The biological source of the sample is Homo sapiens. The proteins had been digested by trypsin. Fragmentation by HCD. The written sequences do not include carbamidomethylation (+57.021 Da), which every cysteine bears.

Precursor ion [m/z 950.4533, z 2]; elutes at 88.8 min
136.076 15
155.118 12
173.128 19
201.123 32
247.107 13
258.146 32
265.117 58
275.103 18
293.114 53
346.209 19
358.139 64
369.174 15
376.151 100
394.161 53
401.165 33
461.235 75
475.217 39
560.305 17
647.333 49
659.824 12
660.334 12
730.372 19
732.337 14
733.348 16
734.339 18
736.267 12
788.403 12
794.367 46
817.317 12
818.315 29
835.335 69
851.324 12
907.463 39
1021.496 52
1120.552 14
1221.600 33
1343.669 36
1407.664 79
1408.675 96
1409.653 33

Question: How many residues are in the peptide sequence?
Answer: A total of 17 residues.

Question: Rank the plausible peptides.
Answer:
1) EYTVGETVNLM[+15.9949]SVDAQK - 99%

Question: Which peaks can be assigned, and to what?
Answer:
  346.209 y3
  461.235 y4
  560.305 y5
  647.333 y6
  794.367 y7
  907.463 y8
  1021.496 y9
  1120.552 y10
  1221.600 y11
  1407.664 y13
  293.114 b2
  394.161 b3
  258.146 y2-NH3
  730.372 y7-CH4SO
  1343.669 y13-CH4SO
  275.103 b2-H2O
  376.151 b3-H2O
  475.217 b4-H2O
  265.117 a2
  173.128 int. TV-CO
  201.123 int. TV
  136.076 Y immonium
  1408.675 y13 13C